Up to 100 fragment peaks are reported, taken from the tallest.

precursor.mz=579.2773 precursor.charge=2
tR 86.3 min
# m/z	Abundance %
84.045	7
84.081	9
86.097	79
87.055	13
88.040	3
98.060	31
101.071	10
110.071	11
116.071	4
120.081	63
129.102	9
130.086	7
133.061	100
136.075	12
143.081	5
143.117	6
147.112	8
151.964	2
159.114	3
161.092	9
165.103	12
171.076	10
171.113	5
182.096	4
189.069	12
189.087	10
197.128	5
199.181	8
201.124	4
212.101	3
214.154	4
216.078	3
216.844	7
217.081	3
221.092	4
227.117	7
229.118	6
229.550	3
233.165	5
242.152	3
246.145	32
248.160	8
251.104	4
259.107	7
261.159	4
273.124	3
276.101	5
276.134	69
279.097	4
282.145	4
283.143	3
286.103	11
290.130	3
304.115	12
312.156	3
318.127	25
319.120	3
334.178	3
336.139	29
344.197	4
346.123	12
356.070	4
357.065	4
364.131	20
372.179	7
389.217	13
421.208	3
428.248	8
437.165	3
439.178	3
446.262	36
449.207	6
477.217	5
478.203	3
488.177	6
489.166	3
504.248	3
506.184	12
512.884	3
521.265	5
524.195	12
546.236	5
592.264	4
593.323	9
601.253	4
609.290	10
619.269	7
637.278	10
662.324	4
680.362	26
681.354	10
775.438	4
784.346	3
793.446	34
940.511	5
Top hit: STDYGIFQIN, 99%
Molecular formula: C52H76N12O18
Theoretical neutral mass: 1156.5401 Da
Mass error: -0.0 ppm
Explained intensity: 43%
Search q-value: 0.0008
Protein match: Lysozyme C (LYZ, P61626)
Protein positions: 69-78
Taxon: Homo sapiens
Measured neutral mass: 1156.540 Da
Residues the ladder does not order: S1-T2, Y4-G5
Fragment assignments:
immonium Q-NH3	84.05
immonium L/I	86.10
immonium N	87.06
immonium D	88.04
immonium Q	101.07
immonium F	120.08
y1	133.06
immonium Y	136.08
a2	161.09
b2-H2O	171.08
b2	189.09
y2-NH3	229.12
y2	246.15
b3-H2O	286.10
b3	304.12
internal YGI	334.18
internal IFQ	389.22
internal TDYG	437.17
y4-NH3	504.25
b5-H2O	506.18
y4	521.27
b5	524.20
a6	609.29
b6-H2O	619.27
b6	637.28
b7	784.35

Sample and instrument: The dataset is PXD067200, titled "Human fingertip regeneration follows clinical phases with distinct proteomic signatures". Material from Homo sapiens was analysed. Cleaved with trypsin. Data acquired on Q Exactive HF.